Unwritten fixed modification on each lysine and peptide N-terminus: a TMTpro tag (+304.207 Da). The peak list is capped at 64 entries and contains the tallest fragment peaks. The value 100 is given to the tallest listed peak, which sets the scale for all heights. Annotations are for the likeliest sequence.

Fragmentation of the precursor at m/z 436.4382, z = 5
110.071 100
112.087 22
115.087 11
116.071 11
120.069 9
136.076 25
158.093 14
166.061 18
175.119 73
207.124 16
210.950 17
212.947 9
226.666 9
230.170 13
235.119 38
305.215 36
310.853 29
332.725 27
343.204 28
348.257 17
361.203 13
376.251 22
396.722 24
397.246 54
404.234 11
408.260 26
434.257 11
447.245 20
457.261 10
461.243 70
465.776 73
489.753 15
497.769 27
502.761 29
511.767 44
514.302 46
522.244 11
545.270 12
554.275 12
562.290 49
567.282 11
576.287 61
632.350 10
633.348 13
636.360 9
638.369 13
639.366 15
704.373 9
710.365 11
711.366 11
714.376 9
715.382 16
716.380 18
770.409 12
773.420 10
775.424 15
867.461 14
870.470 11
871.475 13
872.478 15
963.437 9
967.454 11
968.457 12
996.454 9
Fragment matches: 175.119 y1, 332.725 y3++, 397.246 y4++, 465.776 y5++, 310.853 y5+++, 514.302 y6++, 343.204 y6+++, 361.203 b3++, 396.722 b4++, 461.243 b5++, 511.767 b6++, 576.287 b7++, 158.093 y1-NH3, 457.261 y5-NH3++, 704.373 b3-NH3, 502.761 b6-H2O++, 567.282 b7-H2O++, 408.260 a1, 207.124 PH-CO internal, 235.119 PH internal, 110.071 immonium H, 112.087 immonium R-NH3, 305.215 cleaved tag
Sequence: MREAETEPHEGKR
ID confidence: 99%
Modified residues: only the fixed ones
Formula: C79[13C]14H154N24[15N]4O29S
Precursor mass error: +1.7 ppm
Cleavages seen: 9 of 12
Taxon: Homo sapiens

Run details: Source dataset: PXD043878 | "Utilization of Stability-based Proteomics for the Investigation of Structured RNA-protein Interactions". This sample is of Homo sapiens origin. Recorded for this sample: strain: LNCaP; material: nuclear lysate. Digest: trypsin. Instrument: Orbitrap Exploris 480, HCD.